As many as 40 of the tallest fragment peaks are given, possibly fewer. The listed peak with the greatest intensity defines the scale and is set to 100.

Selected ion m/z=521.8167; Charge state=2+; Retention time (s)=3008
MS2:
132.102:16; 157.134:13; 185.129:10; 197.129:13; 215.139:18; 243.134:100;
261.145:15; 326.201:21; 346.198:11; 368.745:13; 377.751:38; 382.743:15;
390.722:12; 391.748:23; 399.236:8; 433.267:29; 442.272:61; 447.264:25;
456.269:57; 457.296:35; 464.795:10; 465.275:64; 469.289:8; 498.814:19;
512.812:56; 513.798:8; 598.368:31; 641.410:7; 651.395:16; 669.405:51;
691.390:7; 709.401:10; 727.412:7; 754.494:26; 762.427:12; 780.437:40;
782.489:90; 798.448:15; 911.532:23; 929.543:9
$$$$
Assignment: ELRAKALEL - 0.80; else LRQISALEL - 0.20
The evidence is split between these peptides.
Observed mass: 1041.619 Da
Labelled peaks, taking the likeliest candidate: y1 (132.102) | AL-CO internal (157.134) | AL internal (185.129) | a2 (215.139) | b2 (243.134) | y2 (261.145) | b6-H2O²⁺ (326.201) | b7-H2O²⁺ (382.743) | b7²⁺ (391.748) | b3 (399.236) | b8-H2O²⁺ (447.264) | b8²⁺ (456.269) | y8²⁺ (457.296) | precursor-H2O²⁺ (512.812) | b5 (598.368) | a6 (641.410) | b6-H2O (651.395) | b6 (669.405) | a7 (754.494) | b7 (782.489) | b8 (911.532)

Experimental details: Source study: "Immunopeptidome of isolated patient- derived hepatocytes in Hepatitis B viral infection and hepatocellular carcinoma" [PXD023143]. The biological source of the sample is Homo sapiens. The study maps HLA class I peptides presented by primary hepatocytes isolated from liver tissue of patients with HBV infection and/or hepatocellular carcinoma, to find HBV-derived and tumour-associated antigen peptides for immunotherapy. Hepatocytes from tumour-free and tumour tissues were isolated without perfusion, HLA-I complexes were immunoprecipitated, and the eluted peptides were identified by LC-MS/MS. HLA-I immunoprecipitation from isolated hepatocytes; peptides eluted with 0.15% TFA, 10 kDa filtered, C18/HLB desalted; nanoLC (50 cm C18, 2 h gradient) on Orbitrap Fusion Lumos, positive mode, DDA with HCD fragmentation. Sample preparation did not include digestion with a protease. The peptide ions were fragmented by HCD; the mass spectrometer was Orbitrap Fusion Lumos.